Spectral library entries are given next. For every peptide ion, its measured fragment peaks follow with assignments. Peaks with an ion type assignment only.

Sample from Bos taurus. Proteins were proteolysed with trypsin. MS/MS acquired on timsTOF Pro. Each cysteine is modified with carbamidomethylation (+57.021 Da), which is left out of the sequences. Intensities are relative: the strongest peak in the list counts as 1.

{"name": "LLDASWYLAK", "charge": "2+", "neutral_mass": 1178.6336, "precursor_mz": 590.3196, "mz_array": [331.229, 342.199, 437.180, 460.176, 494.294, 508.213, 680.383, 686.341, 838.433, 936.449, 953.468, 1066.543], "intensity_array": [0.04, 0.04, 0.03, 0.09, 0.21, 0.08, 0.06, 0.01, 0.34, 0.06, 1.00, 0.06], "annotation": ["y3", "b3", "SWY internal", "DASW internal", "y4", "ASWY internal", "y5", "b6", "y7", "y8-NH3", "y8", "y9"]}
Est. probability: 99%

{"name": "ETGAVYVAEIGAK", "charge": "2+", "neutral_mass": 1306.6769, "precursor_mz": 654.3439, "mz_array": [270.109, 300.153, 314.168, 341.149, 359.154, 440.211, 588.332, 687.400, 850.459, 949.527, 1020.570, 1077.586], "intensity_array": [0.09, 0.06, 0.05, 0.05, 0.10, 0.07, 0.30, 0.24, 1.00, 0.47, 0.09, 0.19], "annotation": ["b3-H2O", "VAE internal", "AEI internal", "b4-H2O", "b4", "b5-H2O", "y6", "y7", "y8", "y9", "y10", "y11"]}
Est. probability: 99%